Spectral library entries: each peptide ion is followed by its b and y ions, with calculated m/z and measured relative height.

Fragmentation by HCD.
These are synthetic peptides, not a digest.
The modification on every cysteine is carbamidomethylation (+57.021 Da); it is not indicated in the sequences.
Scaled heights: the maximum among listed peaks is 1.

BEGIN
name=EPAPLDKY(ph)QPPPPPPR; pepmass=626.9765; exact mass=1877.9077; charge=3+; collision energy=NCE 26
Ion m/z	relative abundance	Annotation
227.103	0.02	b2
282.169	0.19	y5++
298.140	0.02	b3
330.695	0.27	y6++
369.224	0.03	y3
379.221	1.00	y7++
466.277	0.18	y4
497.718	0.04	b8++
561.747	0.03	b9++
563.330	0.59	y5
610.273	0.05	b10++
628.813	0.02	y10++
658.800	0.03	b11++
660.383	0.56	y6
686.326	0.09	y11++
742.869	0.02	y12++
757.436	0.25	y7
791.395	0.24	y13++
826.913	0.06	y14++
994.428	0.01	b8
1122.487	0.08	b9
END

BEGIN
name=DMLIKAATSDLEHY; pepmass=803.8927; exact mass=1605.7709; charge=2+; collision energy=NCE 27
Ion m/z	relative abundance	Annotation
182.081	0.02	y1
247.075	0.34	b2
319.140	0.49	y2
360.159	1.00	b3
448.183	0.07	y3
473.243	0.27	b4
561.267	0.11	y4
567.775	0.25	y10++
601.338	0.03	b5
624.317	0.20	y11++
672.375	0.22	b6
676.294	0.03	y5
680.859	0.18	y12++
713.356	0.53	b13++
743.412	0.12	b7
746.379	0.20	y13++
763.326	0.09	y6
844.460	0.04	b8
864.373	0.17	y7
931.492	0.02	b9
935.411	0.28	y8
1006.448	0.51	y9
1046.519	0.07	b10
1134.543	0.36	y10
1159.603	0.03	b11
1247.627	0.08	y11
1288.645	0.15	b12
END

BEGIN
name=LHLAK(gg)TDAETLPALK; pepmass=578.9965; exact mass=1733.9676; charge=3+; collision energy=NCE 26
Ion m/z	relative abundance	Annotation
147.113	0.15	y1
251.150	1.00	b2
260.197	0.08	y2
331.234	0.06	y3
339.208	0.11	b5++
364.234	0.31	b3
386.234	0.03	y7++
389.732	0.15	b6++
421.753	0.06	y8++
428.287	0.85	y4
435.271	0.18	b4
447.246	0.41	b7++
482.764	0.29	b8++
547.285	0.34	b9++
597.809	0.15	b10++
642.419	0.99	y6
650.859	0.21	y11++
654.351	0.16	b11++
677.409	0.18	b5
686.378	0.37	y12++
738.396	0.06	b13++
742.920	0.82	y13++
771.461	0.69	y7
778.457	0.08	b6
842.498	0.59	y8
893.484	0.14	b7
957.525	0.30	y9
964.521	0.07	b8
1058.573	0.24	y10
1093.564	0.04	b9
1307.695	0.02	b11
END

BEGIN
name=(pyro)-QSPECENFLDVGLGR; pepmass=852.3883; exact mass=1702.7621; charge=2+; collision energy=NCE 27
Ion m/z	relative abundance	Annotation
175.119	0.08	y1
199.071	0.01	b2
232.140	0.35	y2
296.124	0.09	b3
345.224	0.10	y3
402.246	1.00	y4
425.167	0.20	b4
501.314	0.34	y5
585.197	0.11	b5
616.341	0.57	y6
640.309	0.06	y11++
704.830	0.03	y12++
714.240	0.09	b6
729.425	0.42	y7
753.356	0.69	y13++
828.283	0.09	b7
876.494	0.26	y8
975.351	0.54	b8
990.537	0.37	y9
1088.435	0.06	b9
1119.579	0.20	y10
1279.610	0.16	y11
1302.531	0.02	b11
1408.653	0.03	y12
END

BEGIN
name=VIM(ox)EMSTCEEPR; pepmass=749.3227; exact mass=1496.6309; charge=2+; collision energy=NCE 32
Ion m/z	relative abundance	Annotation
175.119	0.08	y1
213.160	0.26	b2
272.172	0.58	y2
360.195	0.31	b3
401.214	0.12	y3
489.238	0.18	b4
530.257	0.08	y4
620.278	0.02	b5
643.247	0.06	y10++
690.288	0.20	y5
699.789	0.03	y11++
791.335	0.35	y6
878.367	1.00	y7
1009.408	0.67	y8
1138.450	0.73	y9
1285.486	0.25	y10
END

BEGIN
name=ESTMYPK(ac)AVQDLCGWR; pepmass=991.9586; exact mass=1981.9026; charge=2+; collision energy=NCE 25
Ion m/z	relative abundance	Annotation
175.119	0.02	y1
318.130	0.09	b3
449.170	0.08	b4
578.250	0.03	y4
612.233	0.11	b5
686.346	0.65	y11++
691.334	0.04	y5
767.877	0.24	y12++
806.361	0.04	y6
883.921	0.03	y14++
934.420	0.11	y7
1033.488	0.13	y8
1104.526	0.14	y9
1274.631	0.03	y10
1371.684	1.00	y11
1534.747	0.12	y12
END

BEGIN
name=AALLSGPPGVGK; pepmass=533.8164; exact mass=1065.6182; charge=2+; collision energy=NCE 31
Ion m/z	relative abundance	Annotation
143.081	0.11	b2
147.113	0.01	y1
204.134	0.07	y2
256.166	0.60	b3
303.203	0.02	y3
360.224	0.02	y4
369.250	0.05	b4
406.237	0.02	y9++
456.282	0.03	b5
457.277	0.07	y5
554.330	0.31	y6
611.351	0.40	y7
698.383	1.00	y8
811.467	0.39	y9
924.551	0.06	y10
END

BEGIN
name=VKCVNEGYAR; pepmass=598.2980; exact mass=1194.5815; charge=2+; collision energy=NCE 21
Ion m/z	relative abundance	Annotation
175.119	0.04	y1
228.171	0.46	b2
246.156	0.03	y2
388.201	0.15	b3
466.241	0.11	y4
484.716	0.08	y8++
487.270	0.08	b4
548.764	0.27	y9++
595.283	0.07	y5
601.313	0.02	b5
709.326	0.22	y6
730.355	0.04	b6
808.395	0.24	y7
950.440	0.02	b8
968.425	1.00	y8
1021.477	0.02	b9
END

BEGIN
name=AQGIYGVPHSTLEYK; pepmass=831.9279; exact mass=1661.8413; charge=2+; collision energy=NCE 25
Ion m/z	relative abundance	Annotation
147.113	0.03	y1
200.103	0.14	b2
257.124	0.20	b3
310.176	0.11	y2
370.208	0.14	b4
439.219	0.02	y3
487.751	0.02	y8++
533.272	0.04	b5
552.303	0.02	y4
590.293	0.04	b6
647.327	0.10	y11++
653.350	0.02	y5
677.344	0.02	b13++
689.362	0.15	b7
703.869	0.04	y12++
732.380	0.24	y13++
740.383	0.06	y6
796.409	0.03	y14++
877.441	0.03	y7
923.473	0.03	b9
974.494	1.00	y8
1073.563	0.06	y9
1130.584	0.30	y10
1224.637	0.02	b12
1293.647	0.47	y11
1353.680	0.07	b13
1406.731	0.03	y12
1463.753	0.14	y13
1516.743	0.04	b14
END

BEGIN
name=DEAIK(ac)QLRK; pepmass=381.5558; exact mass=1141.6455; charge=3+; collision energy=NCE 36
Ion m/z	relative abundance	Annotation
147.113	0.09	y1
245.077	0.24	b2
272.682	0.01	y4++
303.214	0.19	y2
316.114	0.03	b3
357.735	0.50	y5++
414.277	0.20	y6++
416.298	0.19	y3
449.795	0.06	y7++
544.357	0.80	y4
714.462	1.00	y5
827.546	0.06	y6
END

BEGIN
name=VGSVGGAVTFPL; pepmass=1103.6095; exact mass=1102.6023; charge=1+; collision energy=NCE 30
Ion m/z	relative abundance	Annotation
229.155	0.85	y2
244.129	0.17	b3
343.198	0.24	b4
376.223	0.18	y3
528.278	1.00	b7
627.346	0.40	b8
728.394	0.33	b9
875.462	0.21	b10
END

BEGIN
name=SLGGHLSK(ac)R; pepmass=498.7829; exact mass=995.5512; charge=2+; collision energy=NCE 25
Ion m/z	relative abundance	Annotation
175.119	0.04	y1
201.123	0.18	b2
315.166	0.04	b4
341.703	0.19	y5++
345.224	0.04	y2
370.214	0.21	y6++
398.725	1.00	y7++
432.257	0.23	y3
452.225	0.14	b5
455.267	0.19	y8++
545.341	0.29	y4
565.309	0.16	b6
682.399	0.05	y5
739.421	0.04	y6
796.442	0.58	y7
END

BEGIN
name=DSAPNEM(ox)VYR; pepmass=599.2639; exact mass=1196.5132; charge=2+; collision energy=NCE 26
Ion m/z	relative abundance	Annotation
175.119	0.02	y1
203.066	0.04	b2
274.103	0.02	b3
338.182	0.03	y2
437.251	0.02	y3
462.716	1.00	y7++
498.234	0.22	y8++
584.286	0.03	y4
713.329	0.03	y5
827.372	0.05	y6
924.424	0.33	y7
995.461	0.02	y8
END